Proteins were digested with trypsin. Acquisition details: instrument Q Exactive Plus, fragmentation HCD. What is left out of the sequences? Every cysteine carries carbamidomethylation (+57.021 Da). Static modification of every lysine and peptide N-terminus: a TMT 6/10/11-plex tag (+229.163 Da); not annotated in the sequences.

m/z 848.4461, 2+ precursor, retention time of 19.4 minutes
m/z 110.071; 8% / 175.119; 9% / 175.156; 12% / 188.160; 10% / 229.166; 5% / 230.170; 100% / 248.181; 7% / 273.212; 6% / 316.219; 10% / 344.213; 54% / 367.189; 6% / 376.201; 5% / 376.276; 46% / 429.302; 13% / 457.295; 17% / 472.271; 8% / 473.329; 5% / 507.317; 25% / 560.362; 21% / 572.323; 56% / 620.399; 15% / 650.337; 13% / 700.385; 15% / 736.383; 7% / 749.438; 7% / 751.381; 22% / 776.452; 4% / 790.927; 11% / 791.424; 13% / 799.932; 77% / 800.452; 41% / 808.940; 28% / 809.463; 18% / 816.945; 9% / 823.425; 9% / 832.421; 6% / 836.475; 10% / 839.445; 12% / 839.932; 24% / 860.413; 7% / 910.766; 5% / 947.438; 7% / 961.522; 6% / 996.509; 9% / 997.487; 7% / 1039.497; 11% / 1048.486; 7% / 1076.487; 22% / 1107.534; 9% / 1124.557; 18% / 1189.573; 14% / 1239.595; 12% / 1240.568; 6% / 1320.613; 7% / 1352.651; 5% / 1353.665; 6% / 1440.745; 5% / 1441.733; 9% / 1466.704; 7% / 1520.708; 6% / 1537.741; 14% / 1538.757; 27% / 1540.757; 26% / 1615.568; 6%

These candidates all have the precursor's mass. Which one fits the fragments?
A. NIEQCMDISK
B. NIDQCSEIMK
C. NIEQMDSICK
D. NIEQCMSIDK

Candidate B.

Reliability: 0.99
Assigned peaks:
| m/z | ion |
|---|---|
| 376.28 | y1 +K |
| 507.32 | y2 +M |
| 620.40 | y3 +I |
| 749.44 | y4 +E |
| 836.48 | y5 +S |
| 996.51 | y6 +C |
| 1124.56 | y7 +Q |
| 1239.60 | y8 +D |
| 344.21 | b1 +N |
| 457.30 | b2 +I |
| 572.32 | b3 +D |
| 700.39 | b4 +Q |
| 860.41 | b5 +C |
| 947.44 | b6 +S |
| 1076.49 | b7 +E |
| 1189.57 | b8 +I |
| 1320.61 | b9 +M |
| 1107.53 | y7-17 |
| 316.22 | a1 |
| 429.30 | a2 |
| 832.42 | a5 |
| 1048.49 | a7 |
| 839.45 | p-18^2+ |
| 839.93 | p-17^2+ |
| 230.17 | tag ion |